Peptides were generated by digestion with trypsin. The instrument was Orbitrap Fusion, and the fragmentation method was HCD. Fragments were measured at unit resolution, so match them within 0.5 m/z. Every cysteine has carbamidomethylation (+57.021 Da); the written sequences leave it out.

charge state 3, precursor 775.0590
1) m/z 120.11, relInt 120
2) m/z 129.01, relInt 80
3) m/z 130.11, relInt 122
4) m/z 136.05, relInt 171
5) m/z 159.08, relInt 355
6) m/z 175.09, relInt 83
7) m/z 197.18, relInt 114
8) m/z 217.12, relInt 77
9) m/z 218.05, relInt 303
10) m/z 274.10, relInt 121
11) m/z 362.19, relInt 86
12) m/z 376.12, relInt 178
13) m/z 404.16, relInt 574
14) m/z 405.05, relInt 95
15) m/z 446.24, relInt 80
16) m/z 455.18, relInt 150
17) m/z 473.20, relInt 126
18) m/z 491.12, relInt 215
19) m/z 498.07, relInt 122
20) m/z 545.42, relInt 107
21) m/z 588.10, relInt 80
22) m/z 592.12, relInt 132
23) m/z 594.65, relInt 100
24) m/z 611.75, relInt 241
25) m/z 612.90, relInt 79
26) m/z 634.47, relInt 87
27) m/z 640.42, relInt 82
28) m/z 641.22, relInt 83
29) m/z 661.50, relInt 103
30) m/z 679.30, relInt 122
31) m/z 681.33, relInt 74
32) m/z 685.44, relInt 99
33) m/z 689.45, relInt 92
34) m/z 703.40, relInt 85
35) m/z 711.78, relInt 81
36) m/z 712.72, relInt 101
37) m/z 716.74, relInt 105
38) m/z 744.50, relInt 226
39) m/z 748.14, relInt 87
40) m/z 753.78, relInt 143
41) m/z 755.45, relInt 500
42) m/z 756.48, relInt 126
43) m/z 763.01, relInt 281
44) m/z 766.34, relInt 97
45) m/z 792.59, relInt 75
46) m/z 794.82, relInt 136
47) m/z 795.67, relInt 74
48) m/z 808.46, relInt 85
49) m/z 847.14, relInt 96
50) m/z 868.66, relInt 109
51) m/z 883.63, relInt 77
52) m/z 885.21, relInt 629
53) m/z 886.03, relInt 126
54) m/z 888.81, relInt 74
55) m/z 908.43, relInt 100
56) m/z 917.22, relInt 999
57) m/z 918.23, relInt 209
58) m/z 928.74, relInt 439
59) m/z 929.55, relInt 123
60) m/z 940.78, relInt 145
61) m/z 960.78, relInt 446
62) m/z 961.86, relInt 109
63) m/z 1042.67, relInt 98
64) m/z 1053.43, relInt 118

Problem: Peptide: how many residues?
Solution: Length: 21 residues.

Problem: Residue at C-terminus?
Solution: Arginine, R.

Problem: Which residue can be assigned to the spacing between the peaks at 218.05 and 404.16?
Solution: A residue mass of 186.08, that of tryptophan (W), matches the observed gap of 186.11.

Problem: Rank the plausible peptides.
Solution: CGWSPFTGM(ox)ELTGKPIGTIVR
Confidence in the match: 0.99

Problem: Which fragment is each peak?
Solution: {"175.09": "y1", "274.10": "y2", "545.42": "y5", "755.45": "y7", "883.63": "y8", "744.50": "y14^2", "794.82": "y15^2", "868.66": "y16^2", "917.22": "y17^2", "960.78": "y18^2", "1053.43": "y19^2", "218.05": "b2", "404.16": "b3", "491.12": "b4", "640.42": "y6-H2O", "473.20": "b4-H2O", "711.78": "b13-H2O^2", "376.12": "a3", "120.11": "immonium F", "159.08": "immonium W", "405.05": "b3+i", "756.48": "y7+i"}

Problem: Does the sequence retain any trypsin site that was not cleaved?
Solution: The peptide contains none.

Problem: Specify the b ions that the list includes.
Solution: b2, b3 and b4.

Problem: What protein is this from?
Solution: Dihydroorotase (N4G62_03350, A0ABU5LMX7, Sphingomonas sanguinis), residues 392 to 412.

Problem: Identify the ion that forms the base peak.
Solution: Peak m/z 917.22 -> y17^2: the last 17 residues (PFTGMELTGKPIGTIVR), charge 2+.